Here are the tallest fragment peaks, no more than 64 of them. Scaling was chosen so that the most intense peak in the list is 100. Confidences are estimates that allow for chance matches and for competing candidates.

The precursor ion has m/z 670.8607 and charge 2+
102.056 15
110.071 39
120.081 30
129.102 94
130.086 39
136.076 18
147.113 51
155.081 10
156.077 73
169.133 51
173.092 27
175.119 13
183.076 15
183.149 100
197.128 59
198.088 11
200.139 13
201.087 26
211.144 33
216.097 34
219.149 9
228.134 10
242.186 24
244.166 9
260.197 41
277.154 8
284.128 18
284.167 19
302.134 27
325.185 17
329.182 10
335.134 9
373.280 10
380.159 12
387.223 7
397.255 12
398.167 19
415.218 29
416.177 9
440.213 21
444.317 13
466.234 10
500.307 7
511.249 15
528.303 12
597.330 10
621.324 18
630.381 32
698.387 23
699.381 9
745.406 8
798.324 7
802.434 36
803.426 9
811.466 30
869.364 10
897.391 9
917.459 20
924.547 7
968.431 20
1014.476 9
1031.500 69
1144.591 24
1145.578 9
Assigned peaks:
147.113	y1+ +K
260.197	y2+ +L
373.280	y3+ +I
444.317	y4+ +A
630.381	y6+ +GE
745.406	y7+ +N(deam)
802.434	y8+ +G
917.459	y9+ +D
1031.500	y10+ +N
1144.591	y11+ +I
621.324	y12++ +P
197.128	b2+ +VP
897.391	b9+
968.431	b10+ +A
129.102	y1-H2O+
130.086	y1-NH3+
242.186	y2-H2O+
1014.476	y10-NH3+
169.133	a2+
325.185	internal PIN
440.213	internal PIND
102.056	immonium E
Proposed peptide: VPINDGN(deam)GEAILK
Confidence: 99%
Modifications: deamidation on N7
Elemental formula: C58H97N15O21
Calculated monoisotopic mass: 1339.6983 Da
Mass error: +6.3 ppm
Share of listed intensity explained: 46%
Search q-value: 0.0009
Protein: Complement C3 (C3, Q2UVX4)
Taxon: Bos taurus
Stretches of unproven order: G8-E9

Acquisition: In terms of species, the sample is from Plasmodium falciparum 3D7. Sample details: material: asexual blood-stage parasites (saponin-isolated); genotype: PfCullin-2-cDDHA knock-in (HA-tagged); treatment: bait PfCullin-2-HA; extract: anti-HA immunoprecipitate. Proteolysis: trypsin. Data were collected with HCD fragmentation on Q Exactive HF.